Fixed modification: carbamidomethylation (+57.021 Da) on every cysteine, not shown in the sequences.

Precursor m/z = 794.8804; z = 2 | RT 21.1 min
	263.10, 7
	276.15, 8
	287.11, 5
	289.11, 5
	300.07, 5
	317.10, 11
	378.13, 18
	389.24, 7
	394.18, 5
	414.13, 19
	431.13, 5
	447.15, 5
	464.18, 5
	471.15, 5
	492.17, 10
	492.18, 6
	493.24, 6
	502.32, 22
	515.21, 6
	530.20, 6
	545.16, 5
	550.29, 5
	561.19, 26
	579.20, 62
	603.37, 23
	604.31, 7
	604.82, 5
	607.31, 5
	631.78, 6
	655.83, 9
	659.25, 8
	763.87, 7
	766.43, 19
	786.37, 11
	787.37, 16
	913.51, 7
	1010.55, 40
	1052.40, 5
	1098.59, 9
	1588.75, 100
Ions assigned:
y2: 276.15
y3: 389.24
y4: 502.32
y5: 603.37
y6: 766.43
y7: 913.51
y8: 1010.55
b2: 263.10
b3: 378.13
b4: 492.17
b5: 579.20
b5-H2O: 561.19
precursor-NH3++: 786.37
precursor: 1588.75
Hits:
#1 FDDNSPFYTIIEK (confidence 0.99)
Modifications: none
Chemical formula: C74H105N15O24
Calculated mass: 1587.7457 Da
Error: +0.4 ppm
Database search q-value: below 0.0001
Protein's organism: Saccharomyces cerevisiae
Precursor neutral mass: 1587.746 Da
Order taken from the database: F1-D2, E12-K13

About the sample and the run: Material from Saccharomyces cerevisiae was analysed. Vacuoles were isolated from wild-type and vps35 deletion Saccharomyces cerevisiae grown to stationary phase and analysed by label-free proteomics. The aim was to identify retromer cargoes that accumulate in vacuoles when the retromer subunit Vps35 is missing. Recorded for this sample: strain: BY4741; material: isolated vacuoles; genotype: vps35 deletion; time: stationary phase. The proteins had been digested by trypsin. Data acquired on timsTOF Pro.